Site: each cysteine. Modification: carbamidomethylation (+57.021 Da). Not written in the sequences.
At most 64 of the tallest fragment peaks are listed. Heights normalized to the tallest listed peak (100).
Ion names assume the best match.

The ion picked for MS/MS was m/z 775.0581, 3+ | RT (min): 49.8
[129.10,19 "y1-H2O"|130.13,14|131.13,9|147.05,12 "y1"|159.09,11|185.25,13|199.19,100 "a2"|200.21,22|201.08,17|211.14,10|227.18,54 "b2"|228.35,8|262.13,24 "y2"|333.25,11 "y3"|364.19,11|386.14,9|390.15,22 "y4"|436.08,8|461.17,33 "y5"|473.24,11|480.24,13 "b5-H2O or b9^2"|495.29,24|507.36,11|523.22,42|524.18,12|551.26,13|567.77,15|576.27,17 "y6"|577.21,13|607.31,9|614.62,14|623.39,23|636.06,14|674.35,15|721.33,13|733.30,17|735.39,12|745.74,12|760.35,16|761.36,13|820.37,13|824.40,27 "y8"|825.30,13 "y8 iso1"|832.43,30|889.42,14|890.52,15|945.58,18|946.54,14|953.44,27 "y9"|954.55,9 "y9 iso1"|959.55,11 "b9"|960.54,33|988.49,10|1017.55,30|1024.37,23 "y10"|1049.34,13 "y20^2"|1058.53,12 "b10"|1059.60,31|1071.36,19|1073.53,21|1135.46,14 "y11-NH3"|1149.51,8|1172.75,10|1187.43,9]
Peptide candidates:
1. ILAEANHPLVIQAETM[Oxidation]DAGADK [0.99]
Error: -0.0 ppm | Explained intensity: 39% | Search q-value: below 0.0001 | Protein: Succinate--CoA ligase [ADP-forming] subunit beta (sucC, A0R3M4) | Position in protein: 359-380 | Order not shown by the fragments: A3-L9, I11-Q12, T15-M16

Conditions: Sample from Mycolicibacterium smegmatis. Sample conditions: material: whole cells; medium: Middlebrook 7H9; time: mid-exponential phase (OD600 0.8); genotype: nagA deletion mutant. Digestion was done with trypsin. The instrument in this experiment was Orbitrap Fusion. Fragments were measured at unit resolution, so match them within 0.5 m/z.